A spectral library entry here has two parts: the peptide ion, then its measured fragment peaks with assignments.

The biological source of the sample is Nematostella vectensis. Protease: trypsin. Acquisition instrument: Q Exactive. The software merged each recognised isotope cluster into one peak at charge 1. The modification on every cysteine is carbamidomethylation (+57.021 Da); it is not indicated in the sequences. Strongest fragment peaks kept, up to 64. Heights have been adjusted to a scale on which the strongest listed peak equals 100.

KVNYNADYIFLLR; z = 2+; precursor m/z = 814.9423
120.081	7	immonium F
129.102	31	?
130.086	5	?
136.076	7	immonium Y
147.113	7	?
159.091	6	?
172.072	3	?
175.119	8	y_1
183.149	3	?
186.124	1	?
187.144	4	?
198.123	2	?
201.123	1	?
209.093	1	?
215.139	2	?
216.097	1	?
226.118	1	?
228.171	3	b_2
229.118	1	?
246.181	2	?
253.762	1	?
278.112	1	?
294.178	1	?
297.190	3	?
325.188	1	b_3-17
362.181	1	?
401.289	1	y_3
417.247	2	?
479.246	1	?
548.353	2	y_4
554.303	1	?
625.342	3	?
738.432	1	?
797.388	1	?
797.918	1	?
805.398	2	?
805.952	6	?
824.504	10	y_6
939.530	7	y_7
952.508	1	?
963.569	3	?
995.424	1	?
1010.569	11	y_8
1075.515	1	?
1077.652	2	?
1124.610	18	y_9
1133.571	1	?
1169.623	1	?
1172.560	7	?
1206.688	2	?
1282.684	4	?
1285.649	5	?
1287.672	9	y_10
1309.607	3	?
1342.744	6	?
1401.717	25	y_11
1500.788	8	y_12
1511.753	3	?
1566.875	8	?
1584.893	3	?
1611.865	15	?
1626.920	35	?
1628.888	100	prec
2013.003	3	?
Probability correct: 0.99

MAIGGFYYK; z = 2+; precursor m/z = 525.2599
73.452	2	?
73.458	15	?
73.462	5	?
73.465	3	?
74.061	8	?
84.045	5	?
84.081	11	immonium K-17
86.097	100	immonium L/I
87.056	2	?
101.071	5	?
102.055	6	?
104.053	74	immonium M
110.071	4	?
120.081	18	immonium F
129.102	15	y_1-18
130.069	26	?
130.086	7	y_1-17
136.076	21	immonium Y
143.118	2	int. IG-28
147.113	16	y_1
157.134	10	int. AI-28
158.064	9	?
159.091	1	?
168.066	2	?
171.113	2	int. IG
175.090	69	a_2
175.105	3	?
183.113	2	?
185.129	2	int. AI
185.164	2	?
200.139	1	?
203.085	59	b_2
203.102	5	?
207.114	2	?
211.143	1	?
213.159	6	?
225.743	1	?
241.155	2	?
262.118	6	int. GGF
292.165	2	y_2-18
294.181	2	?
299.139	2	?
310.176	22	y_2
316.168	2	b_3
347.207	3	?
368.161	2	int. GFY
397.186	5	?
425.182	6	int. GGFY
473.238	8	y_3
493.248	1	?
510.270	2	?
520.277	2	?
538.254	1	?
560.253	3	?
588.247	2	?
656.310	1	?
662.391	3	?
677.327	6	y_5
734.349	50	y_6
736.342	1	?
811.395	2	?
830.428	1	?
847.435	30	y_7
918.474	18	y_8
Probability correct: 0.99